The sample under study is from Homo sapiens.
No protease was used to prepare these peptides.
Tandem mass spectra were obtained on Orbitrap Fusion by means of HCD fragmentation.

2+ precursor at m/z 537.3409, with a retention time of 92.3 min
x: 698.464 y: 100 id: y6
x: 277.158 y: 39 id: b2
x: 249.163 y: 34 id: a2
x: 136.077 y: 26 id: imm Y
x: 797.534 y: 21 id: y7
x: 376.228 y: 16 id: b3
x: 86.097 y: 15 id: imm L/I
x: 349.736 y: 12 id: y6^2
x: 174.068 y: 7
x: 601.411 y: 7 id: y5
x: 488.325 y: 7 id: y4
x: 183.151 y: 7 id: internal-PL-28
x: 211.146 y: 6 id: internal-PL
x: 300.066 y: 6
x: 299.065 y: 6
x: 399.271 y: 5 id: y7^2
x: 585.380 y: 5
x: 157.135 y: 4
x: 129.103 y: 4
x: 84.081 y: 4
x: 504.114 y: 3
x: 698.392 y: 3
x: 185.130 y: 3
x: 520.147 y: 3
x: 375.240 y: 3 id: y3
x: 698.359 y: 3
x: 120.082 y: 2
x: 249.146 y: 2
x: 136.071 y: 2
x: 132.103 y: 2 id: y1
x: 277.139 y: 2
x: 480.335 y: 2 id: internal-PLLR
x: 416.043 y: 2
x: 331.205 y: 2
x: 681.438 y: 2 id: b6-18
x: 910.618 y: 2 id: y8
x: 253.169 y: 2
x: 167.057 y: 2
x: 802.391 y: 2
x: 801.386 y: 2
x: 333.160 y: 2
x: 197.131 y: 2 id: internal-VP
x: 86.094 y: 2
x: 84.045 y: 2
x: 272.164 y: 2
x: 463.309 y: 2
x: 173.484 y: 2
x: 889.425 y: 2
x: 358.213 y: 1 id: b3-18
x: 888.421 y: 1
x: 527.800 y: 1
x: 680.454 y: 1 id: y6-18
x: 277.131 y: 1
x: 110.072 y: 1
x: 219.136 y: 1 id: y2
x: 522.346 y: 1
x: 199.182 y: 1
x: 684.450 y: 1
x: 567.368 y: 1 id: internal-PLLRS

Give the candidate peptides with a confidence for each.
YLVPLLRSL
Probability correct: 0.99

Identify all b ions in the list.
b2 and b3.

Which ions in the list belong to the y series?
y1, y2, y3, y4, y5, y6, y7 and y8.